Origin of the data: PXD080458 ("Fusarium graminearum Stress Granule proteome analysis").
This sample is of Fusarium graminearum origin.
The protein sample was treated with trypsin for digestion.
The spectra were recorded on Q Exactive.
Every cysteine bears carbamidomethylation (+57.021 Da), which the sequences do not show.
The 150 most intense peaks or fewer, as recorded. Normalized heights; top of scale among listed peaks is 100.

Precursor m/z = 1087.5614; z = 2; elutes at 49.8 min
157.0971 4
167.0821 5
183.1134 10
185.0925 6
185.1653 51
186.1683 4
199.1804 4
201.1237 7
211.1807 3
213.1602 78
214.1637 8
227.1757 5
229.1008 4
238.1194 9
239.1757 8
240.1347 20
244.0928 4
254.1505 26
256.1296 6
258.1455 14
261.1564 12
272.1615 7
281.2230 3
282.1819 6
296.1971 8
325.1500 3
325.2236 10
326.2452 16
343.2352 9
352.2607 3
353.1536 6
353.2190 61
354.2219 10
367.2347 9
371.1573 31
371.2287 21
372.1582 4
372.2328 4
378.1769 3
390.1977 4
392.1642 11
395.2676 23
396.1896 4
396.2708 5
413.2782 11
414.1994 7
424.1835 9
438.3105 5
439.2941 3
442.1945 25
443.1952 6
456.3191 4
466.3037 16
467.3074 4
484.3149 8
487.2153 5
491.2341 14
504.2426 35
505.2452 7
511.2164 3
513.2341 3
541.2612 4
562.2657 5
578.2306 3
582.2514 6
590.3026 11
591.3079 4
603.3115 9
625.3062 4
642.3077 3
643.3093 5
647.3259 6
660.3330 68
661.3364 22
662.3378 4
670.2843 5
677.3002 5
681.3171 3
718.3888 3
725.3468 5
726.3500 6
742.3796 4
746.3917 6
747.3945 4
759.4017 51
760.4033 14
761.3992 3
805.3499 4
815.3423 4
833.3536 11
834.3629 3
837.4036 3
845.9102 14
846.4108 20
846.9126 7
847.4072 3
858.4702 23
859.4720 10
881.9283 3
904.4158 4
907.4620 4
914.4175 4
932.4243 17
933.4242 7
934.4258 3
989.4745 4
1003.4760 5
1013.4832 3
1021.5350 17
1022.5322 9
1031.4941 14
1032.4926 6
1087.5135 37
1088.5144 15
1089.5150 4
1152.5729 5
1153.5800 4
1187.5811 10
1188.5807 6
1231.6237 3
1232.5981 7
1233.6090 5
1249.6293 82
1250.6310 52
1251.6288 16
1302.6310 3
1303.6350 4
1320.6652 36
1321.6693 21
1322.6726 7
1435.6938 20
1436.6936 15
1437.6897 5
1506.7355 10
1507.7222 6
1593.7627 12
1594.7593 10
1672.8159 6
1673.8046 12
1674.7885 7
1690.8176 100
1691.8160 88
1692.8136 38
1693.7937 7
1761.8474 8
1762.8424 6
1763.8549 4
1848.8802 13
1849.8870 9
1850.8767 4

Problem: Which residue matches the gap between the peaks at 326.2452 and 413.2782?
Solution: The gap equals 87.0330 and corresponds to serine (S), which has a residue mass of 87.0320.

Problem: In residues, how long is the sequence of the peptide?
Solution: Residue count: 21.

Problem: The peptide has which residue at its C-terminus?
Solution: Residue: lysine (K).

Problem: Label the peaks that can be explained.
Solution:
y16 1690.8176
y16 M+1 1691.8160
y11 1249.6293
b2 213.1602
y6 660.3330
y11 M+1 1250.6310
a2 185.1653
y7 759.4017
y16 M+2 1692.8136
y12 1320.6652
y4 504.2426
internal PSAD 371.1573
internal ISA-H2O 254.1505
internal PSADA 442.1945
b4-H2O 395.2676
y8 858.4702
y6 M+1 661.3364
y12 M+1 1321.6693
y16 2+ M+1 846.4108
y13 1435.6938
y9 1021.5350
b3 326.2452
y11 M+2 1251.6288
b5-H2O 466.3037
y13 M+1 1436.6936
y7 M+1 760.4033
internal PMYV 491.2341
y16 2+ 845.9102
y18 1848.8802
y2 261.1564
y15 1593.7627
internal PMY 392.1642
b4 413.2782
internal PMYVV 590.3026
y15 M+1 1594.7593
y14 1506.7355
internal IS-H2O 183.1134
y8 M+1 859.4720
internal SAP-H2O 238.1194
y18 M+1 1849.8870
y5 603.3115
y9 M+1 1022.5322
y17 1761.8474
b5 484.3149
b2 M+1 214.1637
y4 M+1 505.2452
internal ISA 272.1615
internal IS 201.1237
y11-NH3 1232.5981
y16 2+ M+2 846.9126
y12 M+2 1322.6726
internal PMYVVG 647.3259
y17 M+1 1762.8424
internal SAP 256.1296
y16-H2O 1672.8159
internal PSADA M+1 443.1952
internal PS 185.0925
y4-NH3 487.2153
internal PS-H2O 167.0821
internal II 227.1757
y10 1152.5729
y13 M+2 1437.6897
y6-NH3 643.3093
b4-H2O M+1 396.2708
y11-NH3 M+1 1233.6090
y7-NH3 742.3796
y18 M+2 1850.8767
internal PM 229.1008
b5-H2O M+1 467.3074
y3 390.1977
internal NE 244.0928
y10 M+1 1153.5800
internal II-CO 199.1804
internal PMYVV M+1 591.3079
internal VG 157.0971
y12-NH3 1303.6350
y6 M+2 662.3378
a5 456.3191
y17 M+2 1763.8549
a2 M+1 186.1683
internal PSAD M+1 372.1582
y16 2+ M+3 847.4072
y16-NH3 2+ 837.4036
y11-H2O 1231.6237

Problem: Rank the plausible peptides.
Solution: VIISAPSADAPMYVVGVNENK
Reliability: near certain, 99%

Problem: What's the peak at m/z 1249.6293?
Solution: m/z 1249.6293 corresponds to y11, i.e. the last 11 residues (PMYVVGVNENK), charge 1+.